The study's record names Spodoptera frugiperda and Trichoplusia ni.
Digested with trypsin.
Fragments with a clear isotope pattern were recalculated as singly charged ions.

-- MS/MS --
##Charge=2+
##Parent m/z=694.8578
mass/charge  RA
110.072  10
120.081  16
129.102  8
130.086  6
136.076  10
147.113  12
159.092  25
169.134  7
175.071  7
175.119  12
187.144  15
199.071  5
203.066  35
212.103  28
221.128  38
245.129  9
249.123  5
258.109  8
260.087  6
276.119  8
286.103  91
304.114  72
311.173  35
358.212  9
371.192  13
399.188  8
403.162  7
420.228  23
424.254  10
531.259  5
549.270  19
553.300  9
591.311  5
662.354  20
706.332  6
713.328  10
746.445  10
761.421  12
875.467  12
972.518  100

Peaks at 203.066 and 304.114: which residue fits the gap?
The spacing comes out at 101.048. That corresponds to threonine (T), residue mass 101.048.

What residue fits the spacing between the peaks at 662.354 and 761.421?
The gap amounts to 99.067; the matching residue is valine (V) at residue mass 99.068.

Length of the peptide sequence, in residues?
It contains 12 residues.

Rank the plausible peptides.
SDTIPNVLEC(cam)LK
Reliability: near certain

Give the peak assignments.
y1-H2O	129.102
y1-NH3	130.086
y1	147.113
a2	175.071
b2	203.066
internal PN	212.103
a3	276.119
b3-H2O	286.103
b3	304.114
internal PNV	311.173
b4-H2O	399.188
internal LEC(cam)	403.162
y3	420.228
internal IPNV	424.254
y4-H2O	531.259
y4	549.270
internal PNVLE	553.300
y5	662.354
internal PNVLEC(cam)	713.328
y6	761.421
y7	875.467
y8	972.518

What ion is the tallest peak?
The identity of the m/z 972.518 peak is y8: the last 8 residues (PNVLECLK), charge 1+.

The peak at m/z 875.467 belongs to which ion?
At m/z 875.467: y7, corresponding to the last 7 residues (NVLECLK), charge 1+.